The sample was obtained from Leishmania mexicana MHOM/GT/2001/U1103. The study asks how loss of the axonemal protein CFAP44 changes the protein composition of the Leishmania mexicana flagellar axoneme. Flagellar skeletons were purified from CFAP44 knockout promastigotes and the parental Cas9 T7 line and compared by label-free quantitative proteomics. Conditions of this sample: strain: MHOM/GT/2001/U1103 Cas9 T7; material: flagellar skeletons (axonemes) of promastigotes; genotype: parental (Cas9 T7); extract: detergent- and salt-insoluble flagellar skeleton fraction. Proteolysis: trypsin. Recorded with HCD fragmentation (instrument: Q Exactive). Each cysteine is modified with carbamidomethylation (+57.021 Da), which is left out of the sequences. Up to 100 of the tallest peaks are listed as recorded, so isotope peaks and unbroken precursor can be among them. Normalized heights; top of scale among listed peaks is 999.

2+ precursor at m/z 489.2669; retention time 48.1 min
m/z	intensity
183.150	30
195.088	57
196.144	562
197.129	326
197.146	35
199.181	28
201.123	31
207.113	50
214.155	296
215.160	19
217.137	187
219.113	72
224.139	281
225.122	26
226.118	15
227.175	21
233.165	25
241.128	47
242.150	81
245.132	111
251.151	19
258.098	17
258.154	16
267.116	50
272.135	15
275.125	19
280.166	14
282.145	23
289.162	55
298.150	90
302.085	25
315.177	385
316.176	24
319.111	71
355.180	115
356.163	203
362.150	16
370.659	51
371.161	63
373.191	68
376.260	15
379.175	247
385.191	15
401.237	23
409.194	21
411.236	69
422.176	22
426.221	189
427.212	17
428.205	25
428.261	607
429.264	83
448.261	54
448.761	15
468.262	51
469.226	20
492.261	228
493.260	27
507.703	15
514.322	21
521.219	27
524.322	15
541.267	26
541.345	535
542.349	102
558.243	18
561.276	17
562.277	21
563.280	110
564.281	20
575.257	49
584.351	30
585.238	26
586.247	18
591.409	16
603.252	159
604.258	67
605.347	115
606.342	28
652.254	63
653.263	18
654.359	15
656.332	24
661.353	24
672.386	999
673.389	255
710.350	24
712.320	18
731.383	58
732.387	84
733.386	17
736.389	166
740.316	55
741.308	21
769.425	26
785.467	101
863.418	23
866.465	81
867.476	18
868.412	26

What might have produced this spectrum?
QLMLLGM[+15.9949]R (secure)

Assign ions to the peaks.
ion	m/z
a2	214.155
a2 iso1	215.160
b2-H2O	224.139
b2-NH3	225.122
b2	242.150
y2-CH4SO	258.154
y3-CH4SO	315.177
b3-H2O	355.180
b3-NH3	356.163
y3-NH3	362.150
b3	373.191
y3	379.175
y4-CH4SO	428.261
y4-CH4SO iso1	429.264
b4-H2O	468.262
y4	492.261
y4 iso1	493.260
y5-CH4SO	541.345
y5-CH4SO iso1	542.349
y5	605.347
y6-CH4SO	672.386
y6-CH4SO iso1	673.389
y6	736.389
y7-CH4SO	785.467
Probable second peptide in the scan: HGSGTYHLLDGSSFIGTFHHNR, 5+, precursor 488.84. Ions: b2 195.088, y2 289.162, y3 426.221, y4 563.280, b6 603.252, y5 710.350, b7 740.316